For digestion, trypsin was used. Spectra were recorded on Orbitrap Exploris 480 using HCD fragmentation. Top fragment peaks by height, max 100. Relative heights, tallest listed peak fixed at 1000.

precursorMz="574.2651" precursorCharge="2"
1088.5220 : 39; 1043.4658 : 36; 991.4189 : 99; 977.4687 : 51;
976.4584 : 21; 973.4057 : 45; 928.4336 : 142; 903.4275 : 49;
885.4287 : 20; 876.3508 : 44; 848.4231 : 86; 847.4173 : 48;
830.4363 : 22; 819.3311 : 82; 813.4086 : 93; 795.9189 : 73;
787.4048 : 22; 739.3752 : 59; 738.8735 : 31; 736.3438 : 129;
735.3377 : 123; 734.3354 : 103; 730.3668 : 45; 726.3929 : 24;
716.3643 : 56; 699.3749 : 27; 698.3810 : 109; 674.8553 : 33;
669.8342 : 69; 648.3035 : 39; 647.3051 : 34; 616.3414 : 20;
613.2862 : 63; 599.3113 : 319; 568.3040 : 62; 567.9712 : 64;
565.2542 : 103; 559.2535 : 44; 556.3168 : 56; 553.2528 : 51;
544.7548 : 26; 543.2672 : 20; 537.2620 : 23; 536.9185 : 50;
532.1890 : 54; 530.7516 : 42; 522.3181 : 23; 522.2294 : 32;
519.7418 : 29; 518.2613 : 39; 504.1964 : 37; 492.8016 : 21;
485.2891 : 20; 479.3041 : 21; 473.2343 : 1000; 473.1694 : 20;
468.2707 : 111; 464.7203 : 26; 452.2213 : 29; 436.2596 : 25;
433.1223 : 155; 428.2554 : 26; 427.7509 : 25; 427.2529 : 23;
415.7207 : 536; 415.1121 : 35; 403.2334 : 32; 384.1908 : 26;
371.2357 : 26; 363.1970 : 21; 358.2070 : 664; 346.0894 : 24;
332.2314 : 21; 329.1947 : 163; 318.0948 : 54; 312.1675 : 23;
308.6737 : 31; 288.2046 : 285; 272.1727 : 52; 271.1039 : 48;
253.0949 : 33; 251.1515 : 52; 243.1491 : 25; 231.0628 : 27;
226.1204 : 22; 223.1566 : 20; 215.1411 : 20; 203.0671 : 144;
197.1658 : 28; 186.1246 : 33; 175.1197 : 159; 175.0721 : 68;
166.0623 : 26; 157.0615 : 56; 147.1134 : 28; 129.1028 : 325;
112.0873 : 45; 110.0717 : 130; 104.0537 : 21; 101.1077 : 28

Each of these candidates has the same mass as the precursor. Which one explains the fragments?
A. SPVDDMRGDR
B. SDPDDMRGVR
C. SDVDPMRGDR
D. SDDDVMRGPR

SDDDVMRGPR, option D. b and y ions matched to peaks: 3 for A, 5 for B, 5 for C and 17 for D.

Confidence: high, 99%
Assignments:
y1: 175.1197
y2: 272.1727
y3: 329.1947
y5: 616.3414
y5^2: 308.6737
y6^2: 358.2070
y7: 830.4363
y7^2: 415.7207
y8^2: 473.2343
y9^2: 530.7516
b2: 203.0671
b3: 318.0948
b4: 433.1223
b5: 532.1890
b7: 819.3311
b8: 876.3508
b9: 973.4057
y3-NH3: 312.1675
y4-NH3: 468.2707
y5-NH3: 599.3113
y6-NH3: 698.3810
y7-NH3: 813.4086
y8-NH3: 928.4336
y8-NH3^2: 464.7203
y9-NH3: 1043.4658
y9-NH3^2: 522.2294
b4-H2O: 415.1121
a2: 175.0721
a5: 504.1964
parent-H2O^2: 565.2542
int. DD: 231.0628
int. DDD: 346.0894
immonium M: 104.0537
immonium R-NH3: 112.0873
Probable second peptide in the scan: KLEKNKELSEDDLR, 3+, precursor 572.98. Ions: y2 288.2046, y3 403.2334, y4 518.2613, y5 647.3051, y6 734.3354, y7 847.4173, y8 976.4584